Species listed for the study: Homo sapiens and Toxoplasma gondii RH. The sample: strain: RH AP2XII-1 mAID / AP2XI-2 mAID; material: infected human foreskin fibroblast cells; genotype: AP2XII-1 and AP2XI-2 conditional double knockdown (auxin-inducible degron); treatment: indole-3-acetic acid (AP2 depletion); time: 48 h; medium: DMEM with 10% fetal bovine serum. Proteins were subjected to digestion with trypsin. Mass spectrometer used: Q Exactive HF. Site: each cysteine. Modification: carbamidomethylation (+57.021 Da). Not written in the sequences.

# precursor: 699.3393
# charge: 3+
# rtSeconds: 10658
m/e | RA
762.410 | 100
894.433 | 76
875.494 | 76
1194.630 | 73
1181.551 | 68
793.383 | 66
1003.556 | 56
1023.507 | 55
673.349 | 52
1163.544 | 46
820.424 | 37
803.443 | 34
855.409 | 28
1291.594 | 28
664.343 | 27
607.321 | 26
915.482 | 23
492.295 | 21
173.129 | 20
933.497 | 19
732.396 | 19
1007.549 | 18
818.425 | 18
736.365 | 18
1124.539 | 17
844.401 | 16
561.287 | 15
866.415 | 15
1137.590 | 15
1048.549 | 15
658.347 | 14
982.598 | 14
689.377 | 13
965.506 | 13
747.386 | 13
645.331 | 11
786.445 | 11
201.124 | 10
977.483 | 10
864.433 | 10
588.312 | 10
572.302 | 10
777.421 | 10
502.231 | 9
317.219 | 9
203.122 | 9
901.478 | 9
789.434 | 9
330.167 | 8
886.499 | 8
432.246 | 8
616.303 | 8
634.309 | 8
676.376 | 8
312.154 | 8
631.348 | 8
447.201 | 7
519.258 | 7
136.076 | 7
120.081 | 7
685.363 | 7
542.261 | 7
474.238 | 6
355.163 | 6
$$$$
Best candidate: MVDTLVQQGTETGEDFLGR (prob. 0.90)
Mods: none
Chemical formula: C88H142N24O33S
Precursor error: +3.3 ppm
Matched intensity: 29%
From protein: RING-type E3 ubiquitin transferase (BN1205_079755, V5BD48)
Organism: Toxoplasma gondii
Neutral mass: 2094.996 Da
Interpreted peaks:
492.295,y4+
607.321,y5+
736.365,y6+
793.383,y7+
894.433,y8+
1124.539,y10+
1181.551,y11+
1163.544,y11-H2O+
1291.594,y12-H2O+
542.261,b5-H2O+
203.122,a2+
312.154,int. DTL-H2O
330.167,int. DTL
120.081,immonium F